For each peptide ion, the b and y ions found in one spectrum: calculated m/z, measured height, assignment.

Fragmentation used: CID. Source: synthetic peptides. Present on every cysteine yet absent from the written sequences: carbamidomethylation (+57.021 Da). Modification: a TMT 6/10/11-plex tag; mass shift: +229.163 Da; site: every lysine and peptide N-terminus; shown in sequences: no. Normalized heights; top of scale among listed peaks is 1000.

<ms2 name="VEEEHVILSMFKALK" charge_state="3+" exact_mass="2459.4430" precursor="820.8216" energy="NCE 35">
<MZ>329.2386 376.2757 427.2163 458.2812 459.3311 476.7505 489.3598 532.8652 533.2925 560.3969 587.3238 589.8346 598.3855 633.3506 641.9015 698.8708 716.3664 754.9856 772.4050 804.5198 853.4253 873.0493 917.6548 937.5706 951.0340 952.4937 986.5526 1002.0918 1043.0946 1064.7233 1065.5778 1066.6132 1178.6619 1195.7637 1265.6938 1282.7958 1395.8798 1396.7344 1508.9639 1543.8027 1608.0322</MZ>
<rel>111 622 822 244 111 400 333 156 333 511 333 178 156 111 400 622 689 1000 111 444 489 489 267 489 889 600 578 378 933 333 400 533 200 178 89 333 178 111 133 22 22</rel>
<label>"b(1)" "y(1)" "b(5)++" "b(2)" "y(4)++" "b(6)++" "y(2)" "y(5)++" "b(7)++" "y(3)" "b(3)" "b(8)++" "y(6)++" "b(9)++" "y(7)++" "b(10)++" "b(4)" "y(9)++" "b(11)++" "y(10)++" "b(5)" "y(11)++" "y(4)" "y(12)++" "b(12)++" "b(6)" "b(13)++" "y(13)++" "b(14)++" "y(5)" "b(7)" "y(14)++" "b(8)" "y(6)" "b(9)" "y(7)" "y(8)" "b(10)" "y(9)" "b(11)" "y(10)"</label>
</ms2>

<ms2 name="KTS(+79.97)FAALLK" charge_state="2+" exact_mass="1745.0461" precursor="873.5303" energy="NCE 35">
<MZ>376.2757 489.3598 529.7961 537.2935 572.8120 580.3199 587.4281 602.4438 629.3541 673.4810 685.8961 688.4758 744.5181 855.4741 891.5865 1002.5425 1058.5848 1073.5797 1144.6168 1159.6326 1257.7008 1370.7849</MZ>
<rel>710 450 20 30 40 50 650 550 120 460 320 290 250 530 1000 50 130 260 260 390 260 430</rel>
<label>"y(1)" "y(2)" "y(7)++" "b(5)++" "b(6)++" "y(8)++" "b(1)" "y(3)" "b(7)++" "y(4)" "b(8)++" "b(2)" "y(5)" "b(3)" "y(6)" "b(4)" "y(7)" "b(5)" "b(6)" "y(8)" "b(7)" "b(8)"</label>
</ms2>

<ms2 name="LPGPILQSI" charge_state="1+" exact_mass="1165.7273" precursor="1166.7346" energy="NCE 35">
<MZ>343.2543 497.3285 670.4134 707.4653 820.5494 824.4876 948.6080 1035.6400</MZ>
<rel>10 10 50 70 100 1000 170 70</rel>
<label>"b(1)" "b(3)" "y(6)" "b(5)" "b(6)" "y(8)" "b(7)" "b(8)"</label>
</ms2>

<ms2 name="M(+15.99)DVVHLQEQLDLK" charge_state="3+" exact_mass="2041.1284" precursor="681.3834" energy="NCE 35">
<MZ>376.2757 377.2056 414.2178 470.7598 489.3598 492.2325 534.7891 591.3010 599.3104 604.3867 608.3610 663.3397 690.3694 717.4708 719.8817 775.9588 777.3952 827.4283 833.9372 845.5294 940.5123 974.5720 1102.6306 1215.7146</MZ>
<rel>500 136 727 182 818 136 682 182 364 1000 227 545 409 591 682 182 955 364 364 409 182 455 182 45</rel>
<label>"y(1)" "b(1)" "b(5)++" "b(6)++" "y(2)" "b(2)" "b(7)++" "b(3)" "b(8)++" "y(3)" "y(8)++" "b(9)++" "b(4)" "y(4)" "b(10)++" "y(11)++" "b(11)++" "b(5)" "b(12)++" "y(5)" "b(6)" "y(6)" "y(7)" "y(8)"</label>
</ms2>

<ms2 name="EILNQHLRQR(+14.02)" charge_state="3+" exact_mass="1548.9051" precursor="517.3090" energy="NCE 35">
<MZ>189.1346 317.1932 359.2128 362.2223 426.2516 472.2969 473.2943 482.7743 483.2730 539.3163 539.8151 585.3809 586.3784 596.3571 617.3669 681.3962 699.4238 723.4373 827.4824 851.4958 964.5413 965.5388 1077.6254</MZ>
<rel>250 140 270 220 60 340 220 280 300 60 270 260 230 220 500 710 1000 30 380 10 20 30 20</rel>
<label>"y(1)" "y(2)" "b(1)" "y(5)++" "y(6)++" "b(2)" "y(3)" "b(6)++" "y(7)++" "b(7)++" "y(8)++" "b(3)" "y(4)" "y(9)++" "b(8)++" "b(9)++" "b(4)" "y(5)" "b(5)" "y(6)" "b(6)" "y(7)" "b(7)"</label>
</ms2>

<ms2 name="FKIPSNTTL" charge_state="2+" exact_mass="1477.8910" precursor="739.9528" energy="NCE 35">
<MZ>233.1496 377.2386 448.2402 472.8203 516.3363 551.8371 573.3578 623.8817 632.3250 674.4055 734.4965 745.4091 847.5806 1031.6654 1102.6670 1145.7083 1246.7560</MZ>
<rel>10 80 20 30 200 10 770 860 460 1000 160 20 940 40 150 70 30</rel>
<label>"y(2)" "b(1)" "y(4)" "b(4)++" "b(5)++" "y(8)++" "b(6)++" "b(7)++" "y(6)" "b(8)++" "b(2)" "y(7)" "b(3)" "b(5)" "y(8)" "b(6)" "b(7)"</label>
</ms2>

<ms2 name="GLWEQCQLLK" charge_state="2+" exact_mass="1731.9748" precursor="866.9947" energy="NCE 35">
<MZ>287.1917 376.2757 400.2757 445.7702 489.3598 574.3207 586.3550 602.4438 667.3604 715.3976 723.9025 730.5024 843.4562 890.5331 1003.4869 1018.5917 1131.5454 1147.6343 1244.6295 1333.7136 1357.7136 1446.7976</MZ>
<rel>168 779 474 63 474 11 474 400 32 1000 32 284 568 389 263 537 484 484 526 421 674 84</rel>
<label>"b(1)" "y(1)" "b(2)" "y(5)++" "y(2)" "y(7)++" "b(3)" "y(3)" "y(8)++" "b(4)" "y(9)++" "y(4)" "b(5)" "y(5)" "b(6)" "y(6)" "b(7)" "y(7)" "b(8)" "y(8)" "b(9)" "y(9)"</label>
</ms2>